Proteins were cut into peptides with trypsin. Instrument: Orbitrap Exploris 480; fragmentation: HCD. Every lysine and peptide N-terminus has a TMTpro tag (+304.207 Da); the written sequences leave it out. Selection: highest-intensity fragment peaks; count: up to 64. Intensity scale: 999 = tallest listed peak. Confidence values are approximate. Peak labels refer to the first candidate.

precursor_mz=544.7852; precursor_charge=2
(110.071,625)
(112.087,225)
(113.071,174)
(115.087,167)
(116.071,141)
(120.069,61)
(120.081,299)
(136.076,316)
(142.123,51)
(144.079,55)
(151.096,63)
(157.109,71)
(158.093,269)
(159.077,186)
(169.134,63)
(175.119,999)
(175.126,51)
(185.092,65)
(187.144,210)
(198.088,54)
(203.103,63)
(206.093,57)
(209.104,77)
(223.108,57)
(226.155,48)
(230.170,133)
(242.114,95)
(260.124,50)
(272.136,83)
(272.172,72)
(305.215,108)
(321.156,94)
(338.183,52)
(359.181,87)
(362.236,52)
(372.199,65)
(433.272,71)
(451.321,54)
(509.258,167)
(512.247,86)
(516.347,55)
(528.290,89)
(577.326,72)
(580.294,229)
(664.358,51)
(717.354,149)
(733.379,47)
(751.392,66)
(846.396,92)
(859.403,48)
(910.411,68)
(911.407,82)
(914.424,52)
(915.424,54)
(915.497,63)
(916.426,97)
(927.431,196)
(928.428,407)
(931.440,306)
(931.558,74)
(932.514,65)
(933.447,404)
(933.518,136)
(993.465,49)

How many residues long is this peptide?
Residues: 8.

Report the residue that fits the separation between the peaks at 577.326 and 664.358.
Gap of 87.032 observed, consistent with residue mass 87.032 for serine (S).

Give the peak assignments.
- 175.12: y1 +R
- 338.18: y2 +Y
- 512.25: y4 +SS
- 362.24: b1 +G
- 433.27: b2 +A
- 577.33: b4 +GS
- 664.36: b5 +S
- 751.39: b6 +S
- 157.11: y1-H2O
- 158.09: y1-NH3
- 321.16: y2-NH3
- 733.38: b6-H2O
- 112.09: immonium R-NH3
- 136.08: immonium Y
- 305.22: tag ion

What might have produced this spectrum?
GAGSSSYR
P(correct): 99%

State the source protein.
Forkhead box protein K1 (FOXK1, P85037), residues 260 to 267.